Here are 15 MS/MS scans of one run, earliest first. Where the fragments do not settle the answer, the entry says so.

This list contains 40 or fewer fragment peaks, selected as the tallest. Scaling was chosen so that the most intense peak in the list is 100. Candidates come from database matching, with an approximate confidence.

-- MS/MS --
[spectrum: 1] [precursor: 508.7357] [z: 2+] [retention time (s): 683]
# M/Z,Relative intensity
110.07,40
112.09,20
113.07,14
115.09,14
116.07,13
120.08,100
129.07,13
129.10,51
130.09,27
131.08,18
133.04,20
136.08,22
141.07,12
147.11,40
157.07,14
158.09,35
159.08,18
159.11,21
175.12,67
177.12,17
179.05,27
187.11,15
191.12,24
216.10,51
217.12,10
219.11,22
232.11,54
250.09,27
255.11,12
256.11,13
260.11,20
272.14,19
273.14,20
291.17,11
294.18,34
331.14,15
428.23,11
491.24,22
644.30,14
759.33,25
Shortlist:
1. ASVDTDHSGK, probability 0.99
Bonds covered: 6 of 9
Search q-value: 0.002
What each peak is:
- immonium H, 110.07
- y1-H2O, 129.10
- y1-NH3, 130.09
- a2, 131.08
- b2-H2O, 141.07
- y1, 147.11
- b2, 159.08
- y2-NH3, 187.11
- y3, 291.17
- y4, 428.23
- y6, 644.30
- y7, 759.33

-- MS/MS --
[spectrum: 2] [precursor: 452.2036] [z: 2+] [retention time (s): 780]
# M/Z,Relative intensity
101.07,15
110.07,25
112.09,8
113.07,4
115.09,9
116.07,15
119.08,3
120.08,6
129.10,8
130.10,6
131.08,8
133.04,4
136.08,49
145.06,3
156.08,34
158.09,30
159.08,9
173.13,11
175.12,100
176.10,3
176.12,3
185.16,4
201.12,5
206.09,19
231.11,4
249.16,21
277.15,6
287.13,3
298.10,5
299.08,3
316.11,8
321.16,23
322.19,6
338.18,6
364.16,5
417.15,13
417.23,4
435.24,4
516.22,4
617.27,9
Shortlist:
1. TGQTVTC(cam)H, probability 0.99
Bonds covered: 6 of 7
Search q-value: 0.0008
What each peak is:
- immonium Q, 101.07
- immonium H, 110.07
- a2, 131.08
- immonium C(cam), 133.04
- y1, 156.08
- b2, 159.08
- b3, 287.13
- y2-H2O, 298.10
- y2, 316.11
- y6-H2O^2, 364.16
- y3, 417.15
- y4, 516.22
- y5, 617.27

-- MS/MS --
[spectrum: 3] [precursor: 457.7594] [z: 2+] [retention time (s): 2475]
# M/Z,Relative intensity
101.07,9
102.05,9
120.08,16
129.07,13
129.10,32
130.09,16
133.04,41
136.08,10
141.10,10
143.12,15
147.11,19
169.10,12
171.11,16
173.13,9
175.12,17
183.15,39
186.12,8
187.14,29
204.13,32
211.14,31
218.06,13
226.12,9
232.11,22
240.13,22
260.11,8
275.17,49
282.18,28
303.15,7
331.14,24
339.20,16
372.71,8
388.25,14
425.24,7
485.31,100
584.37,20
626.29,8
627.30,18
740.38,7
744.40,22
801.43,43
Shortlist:
1. LGC(cam)VPLAGK, probability 0.99
Bonds covered: 8 of 8
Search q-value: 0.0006
What each peak is:
- internal-AG-CO, 101.07
- internal-AG, 129.07
- y1-H2O, 129.10
- y1-NH3, 130.09
- immonium C(cam), 133.04
- a2, 143.12
- y1, 147.11
- b2, 171.11
- internal-PL-CO, 183.15
- y2-H2O, 186.12
- y2, 204.13
- internal-PL, 211.14
- internal-GC(cam), 218.06
- internal-C(cam)V-CO, 232.11
- internal-C(cam)V, 260.11
- y3, 275.17
- internal-PLA, 282.18
- a3, 303.15
- b3, 331.14
- internal-PLAG, 339.20
- y7^2, 372.71
- y4, 388.25
- y5, 485.31
- y6, 584.37
- y7, 744.40
- y8, 801.43

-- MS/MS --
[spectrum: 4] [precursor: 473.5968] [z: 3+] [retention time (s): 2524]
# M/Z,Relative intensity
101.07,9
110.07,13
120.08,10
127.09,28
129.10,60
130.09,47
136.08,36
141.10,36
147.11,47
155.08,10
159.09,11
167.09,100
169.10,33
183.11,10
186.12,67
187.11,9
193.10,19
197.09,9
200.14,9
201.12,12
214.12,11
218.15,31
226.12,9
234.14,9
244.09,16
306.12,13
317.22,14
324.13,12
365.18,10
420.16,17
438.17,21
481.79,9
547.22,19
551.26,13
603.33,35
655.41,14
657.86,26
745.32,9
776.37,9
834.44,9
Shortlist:
1. NVNEH(cam)IGPALVAK, probability 0.70
What each peak is:
- immonium H, 110.07
- y1-H2O, 129.10
- y1-NH3, 130.09
- y1, 147.11
- a2, 186.12
- b2-NH3, 197.09
- y2-H2O, 200.14
- y2-NH3, 201.12
- b2, 214.12
- y2, 218.15
- internal-GPA, 226.12
- y3, 317.22
- internal-NEH(cam)-H2O, 420.16
- internal-NEH(cam), 438.17
- y9^2, 481.79
- internal-NEH(cam)I, 551.26
- y11^2, 603.33
- y7, 655.41

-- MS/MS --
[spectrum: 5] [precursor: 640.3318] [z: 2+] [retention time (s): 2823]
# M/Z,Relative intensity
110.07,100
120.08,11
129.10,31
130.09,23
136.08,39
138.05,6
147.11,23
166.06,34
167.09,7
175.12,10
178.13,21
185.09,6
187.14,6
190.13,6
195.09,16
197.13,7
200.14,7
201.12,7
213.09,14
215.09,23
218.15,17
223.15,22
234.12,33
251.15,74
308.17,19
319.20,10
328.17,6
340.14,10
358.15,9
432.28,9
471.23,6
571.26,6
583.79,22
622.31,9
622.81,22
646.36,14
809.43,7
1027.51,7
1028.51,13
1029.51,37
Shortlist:
1. LHGYYPDLTAK picked at isotope +2, probability 0.99
Bonds covered: 7 of 10
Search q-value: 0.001
What each peak is:
- immonium H, 110.07
- y1-H2O, 129.10
- y1-NH3, 130.09
- immonium Y, 136.08
- y1, 147.11
- internal-HG-CO, 167.09
- internal-PD-CO, 185.09
- internal-HG, 195.09
- y2-H2O, 200.14
- y2-NH3, 201.12
- internal-PD, 213.09
- y2, 218.15
- a2, 223.15
- b2, 251.15
- b3, 308.17
- y3, 319.20
- internal-HGY, 358.15
- y4, 432.28
- b4, 471.23
- y9, 1027.51
- y9 13C, 1028.51
- y9 13C2, 1029.51

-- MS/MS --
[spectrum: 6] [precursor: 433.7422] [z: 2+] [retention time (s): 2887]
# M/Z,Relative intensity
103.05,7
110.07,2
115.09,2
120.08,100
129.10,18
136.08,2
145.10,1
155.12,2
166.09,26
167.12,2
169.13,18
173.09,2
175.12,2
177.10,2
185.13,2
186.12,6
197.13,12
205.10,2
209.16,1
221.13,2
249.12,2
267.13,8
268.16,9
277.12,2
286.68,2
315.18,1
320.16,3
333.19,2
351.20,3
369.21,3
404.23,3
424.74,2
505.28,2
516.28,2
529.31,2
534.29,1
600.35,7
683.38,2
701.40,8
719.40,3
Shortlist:
1. FGKPVATF, probability 0.99
Bonds covered: 6 of 7
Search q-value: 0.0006
What each peak is:
- immonium F, 120.08
- internal-AT-CO, 145.10
- y1, 166.09
- internal-PV-CO, 169.13
- internal-AT, 173.09
- a2, 177.10
- internal-GK, 186.12
- internal-PV, 197.13
- b2, 205.10
- y2-H2O, 249.12
- y2, 267.13
- internal-PVA, 268.16
- b3-H2O, 315.18
- y3-H2O, 320.16
- b3, 333.19
- b7^2, 351.20
- internal-PVAT, 369.21
- parent-H2O^2, 424.74
- y5-H2O, 516.28
- b5, 529.31
- y5, 534.29
- b6, 600.35
- b7-H2O, 683.38
- b7, 701.40
- y7, 719.40

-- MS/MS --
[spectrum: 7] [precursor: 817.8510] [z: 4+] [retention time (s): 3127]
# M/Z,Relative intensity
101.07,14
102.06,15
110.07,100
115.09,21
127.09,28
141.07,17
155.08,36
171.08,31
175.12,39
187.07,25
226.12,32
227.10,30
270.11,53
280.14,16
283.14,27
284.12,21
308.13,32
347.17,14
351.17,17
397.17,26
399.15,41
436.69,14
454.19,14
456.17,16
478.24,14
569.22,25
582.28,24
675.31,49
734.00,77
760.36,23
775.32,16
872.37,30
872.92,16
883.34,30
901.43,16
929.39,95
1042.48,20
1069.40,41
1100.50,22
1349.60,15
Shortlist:
1. GEP(ox)GPEGDQGEPGDEGPQGLP(ox)GHIGPP(ox)GEEGDR, probability 0.35
What each peak is:
- immonium Q, 101.07
- immonium E, 102.06
- immonium H, 110.07
- internal-GP-CO, 127.09
- internal-GP, 155.08
- internal-P(ox)G, 171.08
- y1, 175.12
- b2, 187.07
- internal-PQ, 226.12
- internal-PE, 227.10
- internal-PGD, 270.11
- internal-GPQ, 283.14
- internal-GPE, 284.12
- internal-P(ox)GH, 308.13
- y3, 347.17
- internal-EP(ox)GP, 397.17
- internal-PEGD, 399.15
- y8^2, 436.69
- b5, 454.19
- internal-PGDEG, 456.17
- internal-P(ox)GHIG, 478.24
- internal-P(ox)GPEGD, 569.22
- y17^3, 582.28
- y13^2, 675.31
- y22^3, 734.00
- y15^2, 760.36
- y7, 775.32
- y8, 872.37
- y17^2, 872.92
- b9, 883.34
- y18^2, 901.43
- y9, 929.39
- y10, 1042.48
- b11, 1069.40
- y22^2, 1100.50
- y13, 1349.60

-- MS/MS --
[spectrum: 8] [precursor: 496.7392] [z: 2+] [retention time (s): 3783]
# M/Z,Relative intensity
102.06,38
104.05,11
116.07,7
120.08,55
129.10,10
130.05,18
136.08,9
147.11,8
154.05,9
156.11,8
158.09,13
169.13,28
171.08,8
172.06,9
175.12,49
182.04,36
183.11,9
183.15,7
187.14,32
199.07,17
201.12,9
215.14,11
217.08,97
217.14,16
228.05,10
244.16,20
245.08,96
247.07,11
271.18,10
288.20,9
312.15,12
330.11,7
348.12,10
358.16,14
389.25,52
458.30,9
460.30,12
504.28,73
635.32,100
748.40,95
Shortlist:
1. N(deam)ELMDTIR, probability 0.95
Bonds covered: 6 of 7
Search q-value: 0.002
What each peak is:
- immonium E, 102.06
- immonium M, 104.05
- y1-NH3, 158.09
- y1, 175.12
- internal-TI-CO, 187.14
- internal-TI, 215.14
- a2, 217.08
- b2-NH3, 228.05
- b2, 245.08
- internal-MD, 247.07
- y2-NH3, 271.18
- y2, 288.20
- internal-MDT-H2O, 330.11
- internal-MDT, 348.12
- b3, 358.16
- y3, 389.25
- y4, 504.28
- y5, 635.32
- y6, 748.40

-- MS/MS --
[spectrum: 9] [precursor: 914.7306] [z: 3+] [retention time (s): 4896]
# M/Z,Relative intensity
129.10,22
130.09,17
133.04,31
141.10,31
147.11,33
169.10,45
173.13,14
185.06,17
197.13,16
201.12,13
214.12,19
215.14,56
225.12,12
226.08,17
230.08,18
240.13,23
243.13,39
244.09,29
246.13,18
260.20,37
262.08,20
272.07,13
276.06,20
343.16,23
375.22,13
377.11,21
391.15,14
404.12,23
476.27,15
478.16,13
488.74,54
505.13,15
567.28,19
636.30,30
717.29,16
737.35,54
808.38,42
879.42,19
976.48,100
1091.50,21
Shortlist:
1. ELVNEC(cam)LNSSLN(deam)DC(cam)DPAATC(cam)TDLK picked at isotope +2, probability 0.45
2. ELVNEC(cam)LN(deam)SSLNDC(cam)DPAATC(cam)TDLK picked at isotope +2, probability 0.40
What each peak is (best match):
- y1-H2O, 129.10
- y1-NH3, 130.09
- immonium C(cam), 133.04
- internal-PA-CO, 141.10
- y1, 147.11
- internal-PA, 169.10
- internal-SL-CO, 173.13
- internal-SL, 201.12
- internal-VN, 214.12
- a2, 215.14
- b2-H2O, 225.12
- internal-NE-H2O, 226.08
- internal-PAA, 240.13
- b2, 243.13
- internal-NE, 244.09
- y2, 260.20
- internal-TC(cam), 262.08
- internal-DC(cam), 276.06
- internal-VNE, 343.16
- y3, 375.22
- internal-C(cam)TD, 377.11
- internal-NEC(cam), 404.12
- y4, 476.27
- internal-TC(cam)TD, 478.16
- y9^2, 488.74
- b5-H2O, 567.28
- y5, 636.30
- y6, 737.35
- y7, 808.38
- y8, 879.42
- y9, 976.48
- y10, 1091.50

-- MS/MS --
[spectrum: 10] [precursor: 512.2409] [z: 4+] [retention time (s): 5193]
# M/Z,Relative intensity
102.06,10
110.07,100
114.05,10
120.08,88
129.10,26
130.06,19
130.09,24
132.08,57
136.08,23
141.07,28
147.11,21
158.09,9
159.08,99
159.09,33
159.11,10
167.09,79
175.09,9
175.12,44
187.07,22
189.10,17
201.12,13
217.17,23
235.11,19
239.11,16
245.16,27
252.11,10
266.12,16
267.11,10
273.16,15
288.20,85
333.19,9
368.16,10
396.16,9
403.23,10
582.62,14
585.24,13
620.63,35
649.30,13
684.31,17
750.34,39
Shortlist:
1. DADFAH(cam)GVISETHEFWK, probability 0.15
2. DADFAHGVISETH(cam)EFWK, probability 0.15
Too few site-determining ions to place the modification firmly.
What each peak is (best match):
- immonium E, 102.06
- immonium H, 110.07
- immonium F, 120.08
- y1-H2O, 129.10
- y1-NH3, 130.09
- y1, 147.11
- a2, 159.08
- immonium W, 159.09
- b2, 187.07
- y2, 333.19
- internal-ETH, 368.16
- y15^3, 620.63

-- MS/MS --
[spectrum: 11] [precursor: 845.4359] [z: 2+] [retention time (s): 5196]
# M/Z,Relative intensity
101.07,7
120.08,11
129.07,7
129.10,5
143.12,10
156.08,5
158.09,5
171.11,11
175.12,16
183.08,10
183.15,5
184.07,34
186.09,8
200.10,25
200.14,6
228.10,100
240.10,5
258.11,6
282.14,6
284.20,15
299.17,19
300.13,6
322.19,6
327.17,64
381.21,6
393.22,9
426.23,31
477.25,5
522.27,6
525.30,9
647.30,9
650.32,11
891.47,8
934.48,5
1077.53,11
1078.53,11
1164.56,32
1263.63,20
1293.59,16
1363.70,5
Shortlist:
1. GILLPLC(cam)ESGTC(cam)TLR, probability 0.80
What each peak is:
- a2, 143.12
- y1-NH3, 158.09
- b2, 171.11
- y1, 175.12
- b3, 284.20
- y11^2, 647.30
- y5, 650.32
- y11, 1293.59

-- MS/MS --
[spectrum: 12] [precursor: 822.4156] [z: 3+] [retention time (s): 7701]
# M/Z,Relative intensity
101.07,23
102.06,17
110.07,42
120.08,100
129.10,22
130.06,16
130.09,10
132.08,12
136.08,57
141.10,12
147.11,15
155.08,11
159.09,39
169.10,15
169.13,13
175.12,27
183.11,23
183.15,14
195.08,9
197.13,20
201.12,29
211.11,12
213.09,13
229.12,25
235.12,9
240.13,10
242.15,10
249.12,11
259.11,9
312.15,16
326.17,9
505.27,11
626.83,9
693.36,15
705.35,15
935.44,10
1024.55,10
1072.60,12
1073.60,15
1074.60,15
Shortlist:
1. IPNRPDIAFVEFETEAEATSAR picked at isotope +2, probability 0.90
Bonds covered: 7 of 21
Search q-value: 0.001
What each peak is:
- immonium E, 102.06
- immonium F, 120.08
- y1, 175.12
- a2, 183.15
- internal-PDI, 326.17
- y5, 505.27
- b11^2, 626.83
- b6, 693.36
- y7, 705.35
- y9, 935.44
- b9, 1024.55

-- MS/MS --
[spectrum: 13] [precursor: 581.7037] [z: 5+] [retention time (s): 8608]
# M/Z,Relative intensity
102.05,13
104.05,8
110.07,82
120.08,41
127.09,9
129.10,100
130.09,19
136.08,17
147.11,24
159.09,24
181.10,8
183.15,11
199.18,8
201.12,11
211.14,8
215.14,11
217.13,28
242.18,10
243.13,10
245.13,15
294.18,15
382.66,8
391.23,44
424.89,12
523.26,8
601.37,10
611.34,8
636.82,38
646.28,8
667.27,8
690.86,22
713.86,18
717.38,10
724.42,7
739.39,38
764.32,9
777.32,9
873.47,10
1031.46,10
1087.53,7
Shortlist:
1. IKVEDWHHINPGPPTTHDDIPIPFK picked at isotope +1, probability 0.90
Bonds covered: 9 of 24
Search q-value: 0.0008
What each peak is:
- immonium E, 102.05
- immonium H, 110.07
- immonium F, 120.08
- y1-H2O, 129.10
- y1-NH3, 130.09
- y1, 147.11
- immonium W, 159.09
- internal-IP-CO, 183.15
- internal-IP, 211.14
- internal-PF-CO, 217.13
- b2, 242.18
- internal-PF, 245.13
- y2, 294.18
- y3, 391.23
- b10^3, 424.89
- b8^2, 523.26
- y5, 601.37
- b10^2, 636.82
- y12^2, 690.86
- b12^2, 713.86
- y13^2, 739.39

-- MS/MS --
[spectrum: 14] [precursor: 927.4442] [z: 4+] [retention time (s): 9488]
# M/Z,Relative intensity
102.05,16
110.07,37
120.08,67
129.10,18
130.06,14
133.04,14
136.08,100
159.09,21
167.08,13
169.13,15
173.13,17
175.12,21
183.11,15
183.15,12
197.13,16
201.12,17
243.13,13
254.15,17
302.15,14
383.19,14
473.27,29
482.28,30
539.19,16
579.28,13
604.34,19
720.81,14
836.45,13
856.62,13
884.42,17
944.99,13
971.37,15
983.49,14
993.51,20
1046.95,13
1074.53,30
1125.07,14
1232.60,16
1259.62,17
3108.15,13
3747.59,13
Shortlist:
1. ASC(cam)GYPFGMSAISEVYADQGLAGIYIVSEADHIGR picked at isotope +2, probability 0.60
What each peak is:
- immonium E, 102.05
- immonium H, 110.07
- immonium F, 120.08
- immonium C(cam), 133.04
- immonium Y, 136.08
- internal-IS-CO, 173.13
- y1, 175.12
- internal-IS-H2O, 183.11
- internal-IS, 201.12
- internal-PFG, 302.15
- y4, 482.28
- b5, 539.19
- y8, 884.42
- b9, 971.37
- y9, 983.49
- y20^2, 1074.53
- y11, 1259.62

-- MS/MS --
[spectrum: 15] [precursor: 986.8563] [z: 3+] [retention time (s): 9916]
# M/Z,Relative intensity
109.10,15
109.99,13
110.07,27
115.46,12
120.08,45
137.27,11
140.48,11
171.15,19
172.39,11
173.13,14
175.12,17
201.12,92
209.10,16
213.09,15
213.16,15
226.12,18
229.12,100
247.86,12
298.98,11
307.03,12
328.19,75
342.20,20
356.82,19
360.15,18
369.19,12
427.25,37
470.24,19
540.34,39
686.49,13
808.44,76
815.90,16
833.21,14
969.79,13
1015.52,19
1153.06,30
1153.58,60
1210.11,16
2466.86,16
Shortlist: no reliable match

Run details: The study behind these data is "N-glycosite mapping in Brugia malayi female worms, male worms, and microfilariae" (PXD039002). The specimen is from Brugia malayi. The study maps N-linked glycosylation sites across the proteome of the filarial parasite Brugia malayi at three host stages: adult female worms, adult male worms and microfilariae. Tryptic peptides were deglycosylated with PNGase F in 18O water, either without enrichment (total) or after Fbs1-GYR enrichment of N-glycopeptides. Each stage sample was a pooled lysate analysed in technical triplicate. Recorded for this sample: material: microfilariae; time: microfilariae; treatment: PNGase F deglycosylation in 18O water; extract: total tryptic peptides (no enrichment). Digestion: trypsin. Fragmentation was carried out by HCD, with Q Exactive as the instrument.